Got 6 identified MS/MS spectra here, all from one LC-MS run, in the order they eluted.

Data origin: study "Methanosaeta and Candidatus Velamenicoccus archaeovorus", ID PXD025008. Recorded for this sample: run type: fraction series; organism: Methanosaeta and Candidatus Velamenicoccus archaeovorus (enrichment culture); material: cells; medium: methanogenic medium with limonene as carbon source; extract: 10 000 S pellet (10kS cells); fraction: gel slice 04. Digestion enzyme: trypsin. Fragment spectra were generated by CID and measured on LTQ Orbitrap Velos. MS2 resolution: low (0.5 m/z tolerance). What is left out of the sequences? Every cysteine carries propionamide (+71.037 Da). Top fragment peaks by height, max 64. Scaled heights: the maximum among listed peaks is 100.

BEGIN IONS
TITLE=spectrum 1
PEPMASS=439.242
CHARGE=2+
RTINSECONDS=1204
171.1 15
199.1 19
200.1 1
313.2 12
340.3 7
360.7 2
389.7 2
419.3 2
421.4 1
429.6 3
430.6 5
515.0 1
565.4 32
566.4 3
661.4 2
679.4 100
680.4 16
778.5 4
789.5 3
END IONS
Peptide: VVNPSFSK
Match probability: 0.90
Modifications: none
Matched intensity: 92%
Peak labels:
a2: 171.1
b2: 199.1
b3: 313.2
y6++: 340.3
y5: 565.4
y5 M+1: 566.4
y6-H2O: 661.4
y6: 679.4
y6 M+1: 680.4
y7: 778.5

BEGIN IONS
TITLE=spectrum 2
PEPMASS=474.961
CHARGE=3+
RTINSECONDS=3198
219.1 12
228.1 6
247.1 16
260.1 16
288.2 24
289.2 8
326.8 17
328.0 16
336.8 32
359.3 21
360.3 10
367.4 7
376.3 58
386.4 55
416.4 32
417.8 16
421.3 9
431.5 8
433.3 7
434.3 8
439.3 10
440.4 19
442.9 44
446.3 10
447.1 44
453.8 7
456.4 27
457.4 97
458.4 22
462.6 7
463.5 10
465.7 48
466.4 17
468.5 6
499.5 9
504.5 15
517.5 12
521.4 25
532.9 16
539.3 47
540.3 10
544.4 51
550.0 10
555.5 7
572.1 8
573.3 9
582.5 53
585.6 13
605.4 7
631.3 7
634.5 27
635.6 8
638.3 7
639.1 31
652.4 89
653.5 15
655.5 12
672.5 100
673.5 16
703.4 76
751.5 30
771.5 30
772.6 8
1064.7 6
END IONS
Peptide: GPVATILVQQGVLK
Match probability: 0.99
Modifications: none
Matched intensity: 59%
Peak labels:
y2: 260.1
b7++: 326.8
y6++: 336.8
y3: 359.3
b8-H2O++: 367.4
b8++: 376.3
y7++: 386.4
y4: 416.4
b9-H2O++: 431.5
b9++: 440.4
y8++: 442.9
y9++: 499.5
b10++: 504.5
b6-H2O: 521.4
b11++: 532.9
b6: 539.3
b6 M+1: 540.3
y5: 544.4
y10++: 550.0
b12++: 582.5
y11++: 585.6
b13++: 639.1
b7: 652.4
b7 M+1: 653.5
y6: 672.5
y6 M+1: 673.5
b8: 751.5
y7: 771.5
y7 M+1: 772.6
b11: 1064.7

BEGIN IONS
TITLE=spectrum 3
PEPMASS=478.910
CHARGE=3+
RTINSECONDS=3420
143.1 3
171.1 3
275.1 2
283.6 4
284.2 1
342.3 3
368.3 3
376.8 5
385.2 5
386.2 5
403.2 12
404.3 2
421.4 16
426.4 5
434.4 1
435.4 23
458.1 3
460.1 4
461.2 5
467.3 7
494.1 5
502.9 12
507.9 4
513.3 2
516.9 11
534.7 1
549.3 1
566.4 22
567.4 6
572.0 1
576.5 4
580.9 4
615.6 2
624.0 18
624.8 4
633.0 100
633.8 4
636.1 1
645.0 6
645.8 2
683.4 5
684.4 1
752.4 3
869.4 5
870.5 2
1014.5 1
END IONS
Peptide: GLLHFDWYQQK
Match probability: 0.99
Modifications: none
Matched intensity: 74%
Peak labels:
b2: 171.1
b3: 284.2
b6++: 342.3
y5++: 376.8
y3-NH3: 386.2
y3: 403.2
y3 M+1: 404.3
b4: 421.4
b7++: 435.4
b8++: 516.9
y4: 566.4
y8++: 576.5
b9++: 580.9
y9-H2O++: 624.0
y9++: 633.0
b10++: 645.0
b6: 683.4
b6 M+1: 684.4
y5: 752.4
b7: 869.4
b7 M+1: 870.5

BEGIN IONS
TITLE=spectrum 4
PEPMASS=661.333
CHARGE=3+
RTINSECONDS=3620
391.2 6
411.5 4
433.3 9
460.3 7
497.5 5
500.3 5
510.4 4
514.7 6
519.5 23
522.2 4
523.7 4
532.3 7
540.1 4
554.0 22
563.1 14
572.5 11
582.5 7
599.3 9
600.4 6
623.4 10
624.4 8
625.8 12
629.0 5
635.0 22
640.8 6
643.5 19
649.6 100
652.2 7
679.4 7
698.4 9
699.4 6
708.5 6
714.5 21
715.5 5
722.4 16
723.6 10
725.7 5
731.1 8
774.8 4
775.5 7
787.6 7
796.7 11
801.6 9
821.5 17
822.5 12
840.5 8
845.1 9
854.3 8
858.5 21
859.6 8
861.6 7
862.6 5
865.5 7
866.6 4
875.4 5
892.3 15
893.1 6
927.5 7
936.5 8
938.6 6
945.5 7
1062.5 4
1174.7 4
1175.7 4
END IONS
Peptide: DGHIVWLDTSGSPIIDEK
Match probability: 0.99
Modifications: none
Matched intensity: 40%
Peak labels:
y3: 391.2
b9++: 519.5
b5: 522.2
b10-H2O++: 554.0
b10++: 563.1
y11-H2O++: 572.5
y5-H2O: 599.3
y17+++: 623.4
b12++: 635.0
b6: 708.5
y6: 714.5
y6 M+1: 715.5
y13++ or b14-H2O++: 731.1
b15++: 796.7
y7: 801.6
b7: 821.5
y8-H2O: 840.5
b16-H2O++: 845.1
y8: 858.5
y8 M+1: 859.6
b8: 936.5
y9: 945.5

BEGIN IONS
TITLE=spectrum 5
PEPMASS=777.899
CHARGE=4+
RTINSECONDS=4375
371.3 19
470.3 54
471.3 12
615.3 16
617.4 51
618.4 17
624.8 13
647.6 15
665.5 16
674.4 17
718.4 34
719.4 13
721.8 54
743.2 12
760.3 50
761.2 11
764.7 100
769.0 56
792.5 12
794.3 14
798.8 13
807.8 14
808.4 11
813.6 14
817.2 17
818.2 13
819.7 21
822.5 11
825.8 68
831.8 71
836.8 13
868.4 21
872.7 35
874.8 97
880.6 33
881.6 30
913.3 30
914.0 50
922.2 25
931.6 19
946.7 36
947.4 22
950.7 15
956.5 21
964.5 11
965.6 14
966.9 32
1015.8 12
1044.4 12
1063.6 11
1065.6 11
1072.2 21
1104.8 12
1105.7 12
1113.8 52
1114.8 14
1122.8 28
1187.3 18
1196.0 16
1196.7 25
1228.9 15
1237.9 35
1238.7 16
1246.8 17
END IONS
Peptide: EIINLHGGDIWVESQIGHGSTFTFVVPR
Match probability: 0.90
Modifications: none
Matched intensity: 32%
Peak labels:
y3: 371.3
y4 or b4: 470.3
y5: 617.4
y5 M+1: 618.4
b12++: 674.4
y6: 718.4
y6 M+1: 719.4
y15++: 817.2
b23+++: 831.8
y24+++ or b24+++: 880.6
b26+++: 946.7
b20++: 1072.2
b21-H2O++: 1113.8
b21++: 1122.8
b22-H2O++: 1187.3
b23-H2O++: 1237.9
b23++: 1246.8

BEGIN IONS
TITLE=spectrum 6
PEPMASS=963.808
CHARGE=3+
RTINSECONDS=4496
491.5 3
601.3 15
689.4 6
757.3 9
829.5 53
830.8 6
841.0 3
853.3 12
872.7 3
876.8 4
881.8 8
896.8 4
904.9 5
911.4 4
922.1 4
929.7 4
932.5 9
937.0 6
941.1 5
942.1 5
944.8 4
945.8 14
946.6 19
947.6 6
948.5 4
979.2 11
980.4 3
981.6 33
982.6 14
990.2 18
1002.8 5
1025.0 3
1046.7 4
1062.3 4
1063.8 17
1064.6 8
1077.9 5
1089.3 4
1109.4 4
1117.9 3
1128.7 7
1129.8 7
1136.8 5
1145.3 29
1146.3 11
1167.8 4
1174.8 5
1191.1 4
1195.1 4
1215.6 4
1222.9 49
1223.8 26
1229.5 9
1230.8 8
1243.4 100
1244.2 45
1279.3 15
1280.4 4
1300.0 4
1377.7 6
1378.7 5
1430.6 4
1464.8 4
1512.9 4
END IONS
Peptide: FGQLPEEM(+15.99)KWDPWTFPGLIPLEDK
Match probability: 0.90
Modifications: oxidation on M8
Matched intensity: 31%
Peak labels:
y5: 601.3
b11++: 689.4
y13++: 757.3
y21+++: 853.3
b14++: 881.8
y9: 981.6
y9 M+1: 982.6
y10: 1128.7
b19++: 1145.3
y20++: 1222.9
y11: 1229.5
y21++: 1279.3
b11: 1377.7
b11 M+1: 1378.7
y13: 1512.9